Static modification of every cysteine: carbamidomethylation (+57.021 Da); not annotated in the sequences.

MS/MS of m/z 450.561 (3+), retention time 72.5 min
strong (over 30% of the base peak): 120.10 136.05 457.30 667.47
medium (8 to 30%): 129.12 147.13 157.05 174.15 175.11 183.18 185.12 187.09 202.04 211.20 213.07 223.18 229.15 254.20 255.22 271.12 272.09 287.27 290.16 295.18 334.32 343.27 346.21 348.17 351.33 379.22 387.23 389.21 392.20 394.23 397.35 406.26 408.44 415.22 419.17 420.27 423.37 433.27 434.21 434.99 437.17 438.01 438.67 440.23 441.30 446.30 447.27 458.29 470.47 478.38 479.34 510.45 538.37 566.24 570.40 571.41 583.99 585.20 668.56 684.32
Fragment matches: y1 +R 175.11 | y3 +AP 343.27 | y4 +N 457.30 | y5 +I 570.40 | y6 +P 667.47 | y6^2 334.32 | b2 +EC 290.16 | b3 +F 437.17 | b7^2 447.27 | y2-H2O 254.20 | y2-NH3 255.22 | y4-NH3 440.23 | b3-H2O 419.17 | b4-H2O 566.24 | b2-H2O or y2 272.09 | imm. F 120.10 | y4+i 458.29 | y6+i 668.56
Best match: ECFFVPINAPR [near certain]
Species: Toxoplasma gondii; Neutral mass: 1348.661 Da; Order not fixed by the main ion series: E1-C2, F4-V5, A9-P10

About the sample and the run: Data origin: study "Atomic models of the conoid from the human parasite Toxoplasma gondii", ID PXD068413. Species: Toxoplasma gondii. Proteolysis: trypsin. For these measurements the instrument was Orbitrap Eclipse. Fragment masses are of low resolution, good to about 0.5 m/z.